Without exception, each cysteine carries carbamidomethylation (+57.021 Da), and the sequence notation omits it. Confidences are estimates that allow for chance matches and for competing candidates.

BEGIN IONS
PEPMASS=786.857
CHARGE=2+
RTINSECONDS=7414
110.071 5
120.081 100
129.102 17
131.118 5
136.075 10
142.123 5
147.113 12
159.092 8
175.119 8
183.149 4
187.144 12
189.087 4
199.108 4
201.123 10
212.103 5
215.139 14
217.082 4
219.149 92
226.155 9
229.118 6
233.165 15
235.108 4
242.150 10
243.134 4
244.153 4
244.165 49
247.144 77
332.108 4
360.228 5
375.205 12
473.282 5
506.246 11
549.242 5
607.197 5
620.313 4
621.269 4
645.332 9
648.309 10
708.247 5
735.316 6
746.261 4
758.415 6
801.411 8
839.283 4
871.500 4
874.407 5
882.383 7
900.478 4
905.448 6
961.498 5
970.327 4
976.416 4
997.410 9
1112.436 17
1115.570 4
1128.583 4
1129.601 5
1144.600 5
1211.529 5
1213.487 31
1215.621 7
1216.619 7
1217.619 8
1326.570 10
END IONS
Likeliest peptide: VFITDDFNDMMPK
Confidence in the match: 99%
PTMs: none | Monoisotopic mass: 1571.7000 Da | Bond coverage: 11 of 12 | Stretches of unproven order: V1-F2
Peak annotations: 147.113 (y1 +K), 244.165 (y2 +P), 375.205 (y3 +M), 506.246 (y4 +M), 621.269 (y5 +D), 735.316 (y6 +N), 882.383 (y7 +F), 997.410 (y8 +D), 1112.436 (y9 +D), 1213.487 (y10 +T), 1326.570 (y11 +I), 247.144 (b2 +VF), 360.228 (b3 +I), 129.102 (y1-H2O), 226.155 (y2-H2O), 219.149 (a2), 187.144 (internal IT-CO), 189.087 (internal TD-CO), 215.139 (internal IT), 217.082 (internal TD), 332.108 (internal TDD), 120.081 (imm(F))

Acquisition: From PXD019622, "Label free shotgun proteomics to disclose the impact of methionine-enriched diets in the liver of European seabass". The material is from Dicentrarchus labrax. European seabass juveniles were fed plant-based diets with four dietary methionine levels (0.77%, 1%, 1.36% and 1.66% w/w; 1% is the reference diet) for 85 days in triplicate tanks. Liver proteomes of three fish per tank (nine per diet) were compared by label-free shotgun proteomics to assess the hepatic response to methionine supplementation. Liver protein extracted in urea/thiourea/CHAPS, 2-D cleanup, SP3 preparation, Trypsin/LysC digestion; nanoLC on 50 cm C18 EASY-Spray column coupled to Q Exactive, positive DDA top-10 HCD; TOP3 precursor-intensity label-free quantification. Sample conditions: material: liver; time: 85 days of feeding. The proteins underwent trypsin digestion. Instrument: Q Exactive.